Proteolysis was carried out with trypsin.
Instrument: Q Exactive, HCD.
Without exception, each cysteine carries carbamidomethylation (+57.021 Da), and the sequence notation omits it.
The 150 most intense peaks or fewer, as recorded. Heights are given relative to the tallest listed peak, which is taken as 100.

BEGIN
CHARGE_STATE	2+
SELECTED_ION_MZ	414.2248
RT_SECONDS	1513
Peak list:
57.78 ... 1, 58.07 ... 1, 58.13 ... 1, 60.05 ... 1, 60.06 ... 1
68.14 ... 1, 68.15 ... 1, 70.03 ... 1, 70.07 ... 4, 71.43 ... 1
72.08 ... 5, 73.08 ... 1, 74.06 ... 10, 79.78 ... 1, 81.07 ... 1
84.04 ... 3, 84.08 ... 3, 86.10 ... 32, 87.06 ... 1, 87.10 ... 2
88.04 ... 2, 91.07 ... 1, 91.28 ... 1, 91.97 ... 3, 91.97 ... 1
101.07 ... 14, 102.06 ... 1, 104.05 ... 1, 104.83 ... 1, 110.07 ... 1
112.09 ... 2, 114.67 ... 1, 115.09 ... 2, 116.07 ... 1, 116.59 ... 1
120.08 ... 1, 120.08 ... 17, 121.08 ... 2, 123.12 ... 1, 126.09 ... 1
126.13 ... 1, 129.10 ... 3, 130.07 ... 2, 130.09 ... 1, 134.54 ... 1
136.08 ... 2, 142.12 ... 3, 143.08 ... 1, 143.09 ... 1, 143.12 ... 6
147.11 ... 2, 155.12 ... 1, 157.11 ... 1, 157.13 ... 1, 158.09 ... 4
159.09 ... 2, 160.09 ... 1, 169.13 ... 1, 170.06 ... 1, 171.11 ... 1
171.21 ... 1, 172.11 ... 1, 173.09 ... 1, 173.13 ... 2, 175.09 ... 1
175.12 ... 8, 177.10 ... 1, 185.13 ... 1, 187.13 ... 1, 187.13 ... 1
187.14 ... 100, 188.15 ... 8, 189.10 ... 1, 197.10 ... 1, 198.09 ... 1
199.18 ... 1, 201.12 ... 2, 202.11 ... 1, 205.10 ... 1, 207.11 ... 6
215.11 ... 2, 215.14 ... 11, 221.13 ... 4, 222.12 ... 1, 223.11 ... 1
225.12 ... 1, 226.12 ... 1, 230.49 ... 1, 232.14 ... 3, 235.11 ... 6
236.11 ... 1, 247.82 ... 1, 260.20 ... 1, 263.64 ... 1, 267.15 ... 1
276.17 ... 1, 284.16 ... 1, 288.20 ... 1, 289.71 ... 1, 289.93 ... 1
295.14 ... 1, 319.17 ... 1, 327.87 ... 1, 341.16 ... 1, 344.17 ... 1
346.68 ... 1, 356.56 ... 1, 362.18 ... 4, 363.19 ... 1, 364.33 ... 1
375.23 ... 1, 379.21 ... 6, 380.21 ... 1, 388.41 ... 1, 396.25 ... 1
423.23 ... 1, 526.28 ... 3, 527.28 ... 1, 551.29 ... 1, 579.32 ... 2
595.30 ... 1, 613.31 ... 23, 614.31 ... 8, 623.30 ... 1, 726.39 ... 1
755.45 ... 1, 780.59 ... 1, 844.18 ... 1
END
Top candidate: TLSFFGR
Match confidence: firm
Formula: C39H58N10O10; Calculated monoisotopic mass: 826.4337 Da; Bonds covered: 6 of 6; Measured neutral mass: 826.435 Da; Order not shown by the fragments: none
Matched peaks: Imm-S 60.05, a1 74.06, Imm-L/I 86.10, Imm-L/I 13C 87.10, Imm-R-NH3 112.09, Imm-F 120.08, Imm-F 13C 121.08, y1-H2O 157.11, y1-NH3 158.09, int LS-CO 173.13, y1 175.12, int FG-CO 177.10, a2 187.14, a2 13C 188.15, int LS 201.12, int FG 205.10, int SF-CO 207.11, y2-NH3 215.11, b2 215.14, y2 232.14, int SF 235.11, int SF 13C 236.11, y4²⁺ 263.64, int FF-CO 267.15, b3-H2O 284.16, int FF 295.14, y3-NH3 362.18, y3-NH3 13C 363.19, y3 379.21, y3 13C 380.21, y4 526.28, y4 13C 527.28, y5-H2O 595.30, y5 613.31, y5 13C 614.31, y6 726.39